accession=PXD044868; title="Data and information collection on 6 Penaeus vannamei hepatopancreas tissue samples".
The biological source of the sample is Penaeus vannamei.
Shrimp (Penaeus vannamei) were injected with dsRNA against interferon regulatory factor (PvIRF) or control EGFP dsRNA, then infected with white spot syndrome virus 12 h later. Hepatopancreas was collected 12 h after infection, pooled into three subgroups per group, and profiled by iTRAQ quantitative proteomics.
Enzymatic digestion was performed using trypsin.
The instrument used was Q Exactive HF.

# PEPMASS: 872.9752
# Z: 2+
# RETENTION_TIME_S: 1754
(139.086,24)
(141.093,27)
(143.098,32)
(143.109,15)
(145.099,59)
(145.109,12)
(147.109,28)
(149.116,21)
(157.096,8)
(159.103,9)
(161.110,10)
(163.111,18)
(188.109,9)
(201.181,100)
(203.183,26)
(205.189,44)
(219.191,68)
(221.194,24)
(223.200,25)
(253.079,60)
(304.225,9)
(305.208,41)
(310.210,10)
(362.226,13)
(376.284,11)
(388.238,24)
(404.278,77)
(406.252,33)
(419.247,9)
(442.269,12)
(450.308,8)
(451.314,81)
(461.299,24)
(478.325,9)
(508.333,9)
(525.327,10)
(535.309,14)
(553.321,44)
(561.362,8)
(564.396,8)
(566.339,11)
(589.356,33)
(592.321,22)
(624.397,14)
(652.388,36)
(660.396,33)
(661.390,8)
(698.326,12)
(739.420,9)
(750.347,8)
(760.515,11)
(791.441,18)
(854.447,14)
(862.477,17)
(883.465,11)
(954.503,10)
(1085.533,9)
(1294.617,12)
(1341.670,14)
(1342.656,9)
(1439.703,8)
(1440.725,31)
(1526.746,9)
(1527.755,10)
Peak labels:
  376.28 a1
  404.28 b1
  451.31 y1
  461.30 b2
  561.36 a3
  566.34 y2
  589.36 b3
  660.40 b4
  791.44 b5
  862.48 b6
  883.47 y5
  954.50 y6
  1085.53 y7
  1294.62 b10
  1341.67 y10
Best candidate: [iTRAQ8plex]-VGQAMASTEDK[iTRAQ8plex]
How sure: confident
Could also be: n/a
Elemental formula: C59[13C]14H125N19[15N]2O25S; Monoisotopic mass: 1743.9287 Da; Mass error: +4.1 ppm; Matched intensity: 26%; Cleavages seen: 8 of 10; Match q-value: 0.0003; From protein: Dolichyl-diphosphooligosaccharide--protein glycosyltransferase subunit STT3A (C7M84_023176, A0A3R7QMB5); Residues: 561-571; Protein's organism: Penaeus vannamei; Neutral mass: 1743.936 Da